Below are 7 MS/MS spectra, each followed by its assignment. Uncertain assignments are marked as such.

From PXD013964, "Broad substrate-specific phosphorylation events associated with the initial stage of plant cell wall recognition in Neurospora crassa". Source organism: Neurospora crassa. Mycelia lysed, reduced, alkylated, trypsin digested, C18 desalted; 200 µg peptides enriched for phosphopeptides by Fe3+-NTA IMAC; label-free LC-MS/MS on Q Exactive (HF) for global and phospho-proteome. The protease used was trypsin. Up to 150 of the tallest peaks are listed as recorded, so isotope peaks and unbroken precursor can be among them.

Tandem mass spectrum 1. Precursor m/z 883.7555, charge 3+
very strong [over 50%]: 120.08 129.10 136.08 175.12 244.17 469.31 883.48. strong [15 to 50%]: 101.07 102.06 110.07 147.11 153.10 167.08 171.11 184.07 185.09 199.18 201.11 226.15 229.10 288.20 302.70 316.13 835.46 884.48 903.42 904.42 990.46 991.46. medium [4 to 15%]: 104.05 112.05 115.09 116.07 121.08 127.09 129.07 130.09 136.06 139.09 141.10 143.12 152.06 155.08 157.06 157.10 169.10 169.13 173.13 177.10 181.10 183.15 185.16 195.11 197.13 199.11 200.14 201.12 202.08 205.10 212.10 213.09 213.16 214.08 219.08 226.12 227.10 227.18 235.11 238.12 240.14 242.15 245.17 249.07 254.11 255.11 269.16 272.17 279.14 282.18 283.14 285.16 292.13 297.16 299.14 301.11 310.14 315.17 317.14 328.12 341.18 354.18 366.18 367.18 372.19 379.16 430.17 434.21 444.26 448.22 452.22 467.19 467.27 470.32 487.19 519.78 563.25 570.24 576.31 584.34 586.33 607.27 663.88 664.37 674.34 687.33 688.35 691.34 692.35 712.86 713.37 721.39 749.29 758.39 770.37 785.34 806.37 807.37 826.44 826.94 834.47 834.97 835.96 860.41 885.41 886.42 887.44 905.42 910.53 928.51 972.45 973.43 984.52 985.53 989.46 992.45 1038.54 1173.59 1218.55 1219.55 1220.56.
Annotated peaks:
- y1+, 147.11
- y2+, 244.17
- y4+, 469.31
- y9+, 1038.54
- y9++, 519.78
- y10+, 1219.55
- y17++, 989.46
- b2+, 171.11
- b3+, 285.16
- b4+, 372.19
- b6+, 584.34
- b9+, 928.51
- y1-H2O+, 129.10
- y1-NH3+, 130.09
- y2-H2O+, 226.15
- y6-H2O++, 341.18
- b2-H2O+, 153.10
- b4-H2O+, 354.18
- b5-H2O+, 467.27
- a2+, 143.12
- internal NSI-H2O, 297.16
- internal NSI, 315.17
- internal DDP, 328.12
- internal PELDD, 570.24
- immonium E, 102.06
- immonium M, 104.05
- y2+ isotope, 245.17
- y4+ isotope, 470.32
- y10+ isotope, 1220.56
Ranking: {"VANSIVSKEPADMST(+79.97)PELDDPKPK via the M+1 peak": "75%", "VANSIVSKEPADMS(+79.97)TPELDDPKPK via the M+1 peak": "15%"}
Localization is not certain.
From protein: Histone acetyltransferase type B subunit 2 (hat-2, Q7S7N3)

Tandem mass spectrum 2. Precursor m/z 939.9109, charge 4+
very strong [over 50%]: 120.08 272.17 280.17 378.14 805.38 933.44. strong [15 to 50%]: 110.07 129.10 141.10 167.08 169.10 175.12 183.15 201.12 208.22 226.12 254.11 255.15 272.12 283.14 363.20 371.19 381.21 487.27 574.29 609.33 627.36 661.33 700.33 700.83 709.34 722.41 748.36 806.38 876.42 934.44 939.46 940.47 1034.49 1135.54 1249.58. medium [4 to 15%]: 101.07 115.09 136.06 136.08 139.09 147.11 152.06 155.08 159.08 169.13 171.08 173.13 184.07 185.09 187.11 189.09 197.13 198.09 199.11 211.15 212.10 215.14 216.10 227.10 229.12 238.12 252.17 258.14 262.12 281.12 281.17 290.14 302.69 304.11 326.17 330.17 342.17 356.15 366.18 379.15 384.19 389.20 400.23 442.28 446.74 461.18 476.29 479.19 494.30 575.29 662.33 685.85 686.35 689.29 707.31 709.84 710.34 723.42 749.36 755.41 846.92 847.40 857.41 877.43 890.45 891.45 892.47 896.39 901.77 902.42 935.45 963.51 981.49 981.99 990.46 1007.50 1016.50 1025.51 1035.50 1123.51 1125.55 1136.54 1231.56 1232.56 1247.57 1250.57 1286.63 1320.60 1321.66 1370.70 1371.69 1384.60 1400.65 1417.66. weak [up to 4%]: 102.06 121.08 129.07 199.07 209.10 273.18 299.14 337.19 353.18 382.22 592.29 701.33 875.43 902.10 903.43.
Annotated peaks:
- y1+, 175.12
- y4+, 442.28
- y6+, 627.36
- y7+, 755.41
- y8+, 892.47
- y8++, 446.74
- y9+, 963.51
- y12+, 1370.70
- y12++, 685.85
- y15++, 846.92
- y18++, 981.49
- b2+, 189.09
- b3+, 290.14
- b4+, 389.20
- b2-H2O+, 171.08
- b3-H2O+, 272.12
- b4-H2O+, 371.19
- b9-H3PO4+, 857.41
- immonium Q, 101.07
- immonium E, 102.06
- immonium H, 110.07
- immonium F, 120.08
- immonium Y, 136.08
- immonium F isotope, 121.08
- y12++ isotope, 686.35
- y18++ isotope, 981.99
Ranking: {"STTVVS(+79.97)EGNPLDESMS(+79.97)PTAHANPYFAHQGQPGLR via the M+1 peak": "30%", "STT(+79.97)VVSEGNPLDESMS(+79.97)PTAHANPYFAHQGQPGLR via the M+1 peak": "15%", "STTVVS(+79.97)EGNPLDES(+79.97)MSPTAHANPYFAHQGQPGLR via the M+1 peak": "10%", "STTVVSEGNPLDES(+79.97)MS(+79.97)PTAHANPYFAHQGQPGLR via the M+1 peak": "10%"}
Localization is not certain.

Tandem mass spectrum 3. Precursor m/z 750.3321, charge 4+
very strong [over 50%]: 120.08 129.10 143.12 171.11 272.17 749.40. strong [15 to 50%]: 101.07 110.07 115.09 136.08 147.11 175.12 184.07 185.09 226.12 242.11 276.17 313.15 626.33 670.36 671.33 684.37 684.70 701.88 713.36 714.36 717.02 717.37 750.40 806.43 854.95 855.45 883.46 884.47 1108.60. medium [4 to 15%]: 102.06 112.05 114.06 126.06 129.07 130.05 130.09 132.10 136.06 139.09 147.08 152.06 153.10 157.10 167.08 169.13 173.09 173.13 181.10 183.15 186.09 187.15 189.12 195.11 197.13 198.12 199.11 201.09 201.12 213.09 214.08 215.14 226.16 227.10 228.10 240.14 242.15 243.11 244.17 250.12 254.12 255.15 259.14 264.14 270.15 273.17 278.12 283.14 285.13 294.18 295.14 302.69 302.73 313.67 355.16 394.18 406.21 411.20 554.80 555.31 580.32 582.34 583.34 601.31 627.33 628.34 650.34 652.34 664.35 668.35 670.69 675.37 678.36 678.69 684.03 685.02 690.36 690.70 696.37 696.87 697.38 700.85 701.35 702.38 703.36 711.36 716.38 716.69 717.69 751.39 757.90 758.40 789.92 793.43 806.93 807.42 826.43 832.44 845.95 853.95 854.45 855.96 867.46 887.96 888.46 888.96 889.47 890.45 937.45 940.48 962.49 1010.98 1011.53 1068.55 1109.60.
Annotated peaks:
- y1+, 175.12
- y2+, 272.17
- y5+, 626.33
- y5++, 313.67
- y6+, 713.36
- y7+, 826.43
- y8+, 883.46
- y9+, 1011.53
- y10+, 1068.55
- y2-NH3+, 255.15
- b3-H3PO4+, 214.08
- internal PQG, 283.14
- internal SPQ-H2O, 295.14
- internal SPQ, 313.15
- internal PQE, 355.16
- internal PQGQ, 411.20
- immonium Q, 101.07
- immonium E, 102.06
- immonium H, 110.07
- immonium F, 120.08
- immonium Y, 136.08
- y2+ isotope, 273.17
- y5+ isotope, 627.33
- y6+ isotope, 714.36
- y8+ isotope, 884.47
Ranking: {"S(+79.97)GSSAN(+0.98)MYAHSPSLFSPQGQGLSPQEPR": "30%", "SGSSANMYAHS(+79.97)PSLFSPQGQGLSPQEPR via the M+1 peak": "15%", "SGSS(+79.97)ANMYAHSPSLFSPQGQGLSPQEPR via the M+1 peak": "10%", "S(+79.97)GSSANMYAHSPSLFSPQGQGLSPQEPR via the M+1 peak": "10%"}

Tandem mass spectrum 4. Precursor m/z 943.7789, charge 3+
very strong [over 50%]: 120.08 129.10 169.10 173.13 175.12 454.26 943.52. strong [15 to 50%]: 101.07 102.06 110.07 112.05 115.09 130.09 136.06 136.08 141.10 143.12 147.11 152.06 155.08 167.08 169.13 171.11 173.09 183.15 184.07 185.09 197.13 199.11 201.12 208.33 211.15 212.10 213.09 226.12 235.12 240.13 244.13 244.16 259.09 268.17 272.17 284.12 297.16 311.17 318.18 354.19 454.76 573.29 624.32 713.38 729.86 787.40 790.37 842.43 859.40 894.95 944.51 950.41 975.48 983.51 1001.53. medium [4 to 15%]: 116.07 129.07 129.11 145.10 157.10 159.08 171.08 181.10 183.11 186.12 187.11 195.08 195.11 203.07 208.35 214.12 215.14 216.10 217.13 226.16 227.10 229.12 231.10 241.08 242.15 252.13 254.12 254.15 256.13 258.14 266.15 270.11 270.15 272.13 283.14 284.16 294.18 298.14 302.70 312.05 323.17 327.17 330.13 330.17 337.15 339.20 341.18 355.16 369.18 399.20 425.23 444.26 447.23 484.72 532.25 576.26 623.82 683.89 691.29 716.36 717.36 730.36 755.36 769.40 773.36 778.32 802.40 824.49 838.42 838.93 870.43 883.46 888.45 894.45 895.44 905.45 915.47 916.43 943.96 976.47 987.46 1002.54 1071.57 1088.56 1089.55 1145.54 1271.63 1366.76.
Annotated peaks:
- y1+, 147.11
- y3+, 318.18
- y4+, 447.23
- y5+, 576.26
- y6+, 691.29
- y7+, 790.37
- y9+, 975.48
- y10+, 1088.56
- y12++, 623.82
- y14++, 729.86
- b7+, 716.36
- b8+, 787.40
- b9+, 888.45
- b10+, 1001.53
- y1-H2O+, 129.10
- y1-NH3+, 130.09
- y2-NH3+, 244.13
- b3-H2O+, 354.19
- b4-H2O+, 425.23
- b8-H2O+, 769.40
- b9-H2O+, 870.43
- b13-H3PO4+, 1271.63
- a1+, 129.11
- immonium E, 102.06
- y12++ isotope, 624.32
- b7+ isotope, 717.36
- b10+ isotope, 1002.54
Ranking: {"RNTASSVATLS(+79.97)SNPDGTLGKVDEEGNK via the M+2 peak": "45%", "RNTASSVATLSS(+79.97)NPDGTLGKVDEEGNK via the M+2 peak": "25%", "RNT(+79.97)ASSVATLSSNPDGTLGKVDEEGNK via the M+2 peak": "5%", "RNTAS(+79.97)SVATLSSNPDGTLGKVDEEGNK via the M+2 peak": "5%"}
Localization is not certain.
From protein: GTPase-activating protein GYP5 (NCU08499, Q7RUP0)

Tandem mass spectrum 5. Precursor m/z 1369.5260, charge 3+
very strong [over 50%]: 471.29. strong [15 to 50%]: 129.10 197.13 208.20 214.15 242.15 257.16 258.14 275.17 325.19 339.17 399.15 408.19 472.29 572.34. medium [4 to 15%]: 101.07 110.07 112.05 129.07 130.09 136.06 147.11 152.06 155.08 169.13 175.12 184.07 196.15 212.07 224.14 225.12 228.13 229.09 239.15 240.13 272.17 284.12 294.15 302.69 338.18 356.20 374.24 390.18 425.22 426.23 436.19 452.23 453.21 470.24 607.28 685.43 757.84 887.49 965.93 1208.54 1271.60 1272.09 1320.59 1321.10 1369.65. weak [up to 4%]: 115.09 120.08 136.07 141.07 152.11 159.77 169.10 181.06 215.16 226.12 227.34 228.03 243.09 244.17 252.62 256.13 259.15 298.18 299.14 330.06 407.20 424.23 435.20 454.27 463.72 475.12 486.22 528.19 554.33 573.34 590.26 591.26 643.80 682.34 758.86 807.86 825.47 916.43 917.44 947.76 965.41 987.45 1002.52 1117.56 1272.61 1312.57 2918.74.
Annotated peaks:
- y1+, 147.11
- y2+, 275.17
- y3+, 374.24
- y4+, 471.29
- y5+, 572.34
- y6+, 685.43
- y8+, 887.49
- y9+, 1002.52
- b2+, 242.15
- b3+, 356.20
- b4+, 470.24
- y1-H2O+, 129.10
- y1-NH3+, 130.09
- y2-H2O+, 257.16
- y2-NH3+, 258.14
- y4-NH3+, 454.27
- y5-H2O+, 554.33
- b2-H2O+, 224.14
- b2-NH3+, 225.12
- b3-H2O+, 338.18
- b3-NH3+, 339.17
- b4-H2O+, 452.23
- b4-NH3+, 453.21
- b6-NH3+, 607.28
- a1+, 101.07
- a2+, 214.15
- internal PG, 155.08
- internal PV-CO, 169.13
- internal PV, 197.13
- internal LN, 228.13
- internal NN, 229.09
- internal PGE, 284.12
- internal TPV, 298.18
- internal PVQ, 325.19
- internal PGED, 399.15
- internal PGEDE, 528.19
- immonium H, 110.07
- immonium F, 120.08
- a2+ isotope, 215.16
- y2-NH3+ isotope, 259.15
- y4+ isotope, 472.29
- y5+ isotope, 573.34
Ranking: {"QLNNPGEDEGPIEHFS(+79.97)S(+79.97)DEEDDEDEDDSDLTPVQK via the M+2 peak": "90%"}
Formula: C161H240N42O80P2 | From protein: SCD domain-containing protein (NCU01247, Q7RVT5)

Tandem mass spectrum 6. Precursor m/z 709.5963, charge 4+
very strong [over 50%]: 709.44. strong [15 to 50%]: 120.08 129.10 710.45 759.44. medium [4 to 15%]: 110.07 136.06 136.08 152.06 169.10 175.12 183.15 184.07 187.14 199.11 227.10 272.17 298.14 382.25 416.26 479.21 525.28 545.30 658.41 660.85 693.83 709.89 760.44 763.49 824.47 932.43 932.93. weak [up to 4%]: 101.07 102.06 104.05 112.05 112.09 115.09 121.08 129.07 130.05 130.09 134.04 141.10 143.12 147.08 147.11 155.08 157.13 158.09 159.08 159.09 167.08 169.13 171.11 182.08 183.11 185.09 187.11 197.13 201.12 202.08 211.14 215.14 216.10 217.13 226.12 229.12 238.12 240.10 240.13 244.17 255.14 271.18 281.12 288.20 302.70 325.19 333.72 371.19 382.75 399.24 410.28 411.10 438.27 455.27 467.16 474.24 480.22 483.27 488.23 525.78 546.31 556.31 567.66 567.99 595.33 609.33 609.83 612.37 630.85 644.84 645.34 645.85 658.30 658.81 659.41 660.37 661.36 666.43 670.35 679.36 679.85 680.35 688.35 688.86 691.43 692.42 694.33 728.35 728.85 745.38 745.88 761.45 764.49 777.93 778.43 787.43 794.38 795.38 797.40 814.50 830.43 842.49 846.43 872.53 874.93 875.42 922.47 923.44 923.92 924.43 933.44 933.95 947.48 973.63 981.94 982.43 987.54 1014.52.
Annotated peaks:
- y1+, 175.12
- y2+, 288.20
- y3+, 416.26
- y4+, 545.30
- y6+, 759.44
- y7+, 872.53
- y8+, 987.54
- b13++, 693.83
- b15++, 794.38
- b18++, 923.92
- y1-NH3+, 158.09
- y2-NH3+, 271.18
- y3-NH3+, 399.24
- b2-NH3++, 120.08
- b5-H2O+, 483.27
- b10-H3PO4++, 525.28
- b12-H3PO4++, 609.33
- b13-H3PO4++, 644.84
- b14-H3PO4++, 688.35
- b14-H2O++, 728.35
- b15-H3PO4++, 745.38
- b18-H3PO4++, 874.93
- b19-H3PO4++, 932.43
- internal PAA, 240.13
- internal IEQ, 371.19
- immonium Q, 101.07
- immonium E, 102.06
- immonium R-NH3, 112.09
- b10-H3PO4++ isotope, 525.78
- y4+ isotope, 546.31
- b12-H3PO4++ isotope, 609.83
- b13-H3PO4++ isotope, 645.34
- b13-H3PO4++ 2nd isotope, 645.85
- b14-H3PO4++ isotope, 688.86
- b13++ isotope, 694.33
- b14-H2O++ isotope, 728.85
- b15-H3PO4++ isotope, 745.88
- y6+ isotope, 760.44
- b18++ isotope, 924.43
Ranking: {"RVGTSPRPES(+79.97)PAASNSGDDLTIEQLR via the M+2 peak": "40%", "RVGTS(+79.97)PRPESPAASNSGDDLTIEQLR via the M+2 peak": "35%", "RVGT(+79.97)SPRPESPAASNSGDDLTIEQLR via the M+2 peak": "10%"}
Localization is not certain.
From protein: Actin cytoskeleton-regulatory complex protein pan-1 (pan-1, Q7SAT8)

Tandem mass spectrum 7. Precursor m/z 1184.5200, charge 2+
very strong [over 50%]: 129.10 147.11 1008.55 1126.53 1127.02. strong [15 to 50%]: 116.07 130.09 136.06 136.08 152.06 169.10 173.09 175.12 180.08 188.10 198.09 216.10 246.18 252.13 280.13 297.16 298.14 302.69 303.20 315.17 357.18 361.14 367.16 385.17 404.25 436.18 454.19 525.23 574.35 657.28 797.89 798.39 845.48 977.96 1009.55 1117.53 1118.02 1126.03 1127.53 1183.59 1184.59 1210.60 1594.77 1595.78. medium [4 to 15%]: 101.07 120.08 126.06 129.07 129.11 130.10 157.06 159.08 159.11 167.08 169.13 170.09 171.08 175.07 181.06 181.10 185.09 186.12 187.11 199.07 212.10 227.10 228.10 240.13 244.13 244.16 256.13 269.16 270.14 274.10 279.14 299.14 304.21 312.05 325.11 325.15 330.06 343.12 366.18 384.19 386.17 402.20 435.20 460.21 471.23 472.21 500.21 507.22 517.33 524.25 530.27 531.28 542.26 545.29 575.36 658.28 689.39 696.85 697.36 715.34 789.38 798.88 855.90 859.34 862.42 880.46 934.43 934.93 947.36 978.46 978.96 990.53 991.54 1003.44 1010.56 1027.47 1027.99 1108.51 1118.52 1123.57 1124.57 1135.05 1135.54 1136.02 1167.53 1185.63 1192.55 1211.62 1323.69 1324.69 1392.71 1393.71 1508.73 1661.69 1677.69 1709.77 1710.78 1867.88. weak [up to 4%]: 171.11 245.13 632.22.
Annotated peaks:
- y1+, 147.11
- y2+, 246.18
- y3+, 303.20
- y4+, 404.25
- y5+, 517.33
- y6+, 574.35
- y7+, 689.39
- y8+, 845.48
- y9+, 1008.55
- y10+, 1123.57
- y11+, 1210.60
- y12+, 1323.69
- b2+, 216.10
- b3+, 315.17
- b4+, 402.20
- y1-H2O+, 129.10
- y1-NH3+, 130.09
- y9-H2O+, 990.53
- y13-H3PO4+, 1392.71
- y13-H3PO4++, 696.85
- y15-H3PO4+, 1594.77
- y15-H3PO4++, 797.89
- y18-H3PO4+, 1867.88
- y18-H3PO4++, 934.43
- y19-H3PO4++, 977.96
- b2-H2O+, 198.09
- b2-NH3+, 199.07
- b3-H2O+, 297.16
- b3-NH3+, 298.14
- b4-H2O+, 384.19
- b4-NH3+, 385.17
- b5-H2O+, 471.23
- b5-NH3+, 472.21
- b6-H2O+, 542.26
- b7-H2O+, 657.28
- b9-H2O+, 859.34
- a1+, 101.07
- a2+, 188.10
- internal SS-H2O, 157.06
- internal SA, 159.08
- internal SV-CO, 159.11
- internal SV-H2O, 169.10
- internal GL, 171.11
- internal SS, 175.07
- internal SV, 187.11
- internal SAD, 274.10
- internal SSAD, 361.14
- internal DYR, 435.20
- immonium R, 129.11
- immonium Y, 136.08
- y1-H2O+ isotope, 130.10
- b3-NH3+ isotope, 299.14
- y3+ isotope, 304.21
- b4-NH3+ isotope, 386.17
- y6+ isotope, 575.36
- y13-H3PO4++ isotope, 697.36
- y15-H3PO4++ isotope, 798.39
- y18-H3PO4++ isotope, 934.93
- y19-H3PO4++ isotope, 978.46
- y19-H3PO4++ 2nd isotope, 978.96
- y9-H2O+ isotope, 991.54
- y9+ isotope, 1009.55
- y10+ isotope, 1124.57
- y11+ isotope, 1211.62
- y12+ isotope, 1324.69
- y13-H3PO4+ isotope, 1393.71
- y15-H3PO4+ isotope, 1595.78
Ranking: {"QSVSSADSDS(+79.97)LSDYRDGLTGVK via the M+1 peak": "90%", "QSVSSADS(+79.97)DSLSDYRDGLTGVK via the M+1 peak": "5%"}
Localization is not certain.
Formula: C93H152N27O43P | From protein: Developmental regulator flbA (NCU08319, V5IQ27)